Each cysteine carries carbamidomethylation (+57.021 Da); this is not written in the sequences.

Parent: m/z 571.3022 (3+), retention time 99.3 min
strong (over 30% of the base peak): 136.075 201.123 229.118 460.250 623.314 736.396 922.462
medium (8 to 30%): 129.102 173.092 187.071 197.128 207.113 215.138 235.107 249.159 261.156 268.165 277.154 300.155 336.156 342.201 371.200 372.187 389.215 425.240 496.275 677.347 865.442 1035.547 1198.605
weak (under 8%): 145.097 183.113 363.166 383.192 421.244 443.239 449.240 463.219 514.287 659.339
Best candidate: DLITAYLGEIYAQNK, secure
Mods: none
Elemental formula: C78H122N18O25
Precursor mass error: +1.1 ppm
Cleavages seen: 11 of 14
Protein match: Vacuolar protein sorting-associated protein (SMACR_09548, A0A8S8ZY54)
Residues: 1253-1267
Species: Sordaria macrospora
Observed mass: 1710.885 Da
Ions assigned: 129.102 = y1-H2O, 136.075 = imm(Y), 145.097 = int TA-CO, 173.092 = int TA, 187.071 = int GE, 197.128 = int IT-H2O, 201.123 = a2, 207.113 = int AY-CO, 215.138 = int IT, 229.118 = b2, 235.107 = int AY, 249.159 = int YL-CO, 261.156 = y2, 277.154 = int YL, 300.155 = int LGE, 336.156 = int TAY, 342.201 = b3, 363.166 = int YAQ, 371.200 = y3-H2O, 372.187 = y3-NH3, 389.215 = y3, 425.240 = b4-H2O, 449.240 = int ITAY, 460.250 = y4, 463.219 = int YLGE, 496.275 = b5-H2O, 514.287 = b5, 623.314 = y5, 659.339 = b6-H2O, 677.347 = b6, 736.396 = y6, 865.442 = y7, 922.462 = y8, 1035.547 = y9, 1198.605 = y10

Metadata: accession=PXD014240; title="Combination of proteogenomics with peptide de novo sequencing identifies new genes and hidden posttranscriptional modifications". The sample was obtained from Sordaria macrospora. Conditions of this sample: strain: R19027 (wild type); genotype: wild type; genome: PRJNA391581; material: mycelium; time: 7 days; medium: BMM liquid medium; method: trypsin digestion, pH 8. Proteolysis was carried out with trypsin.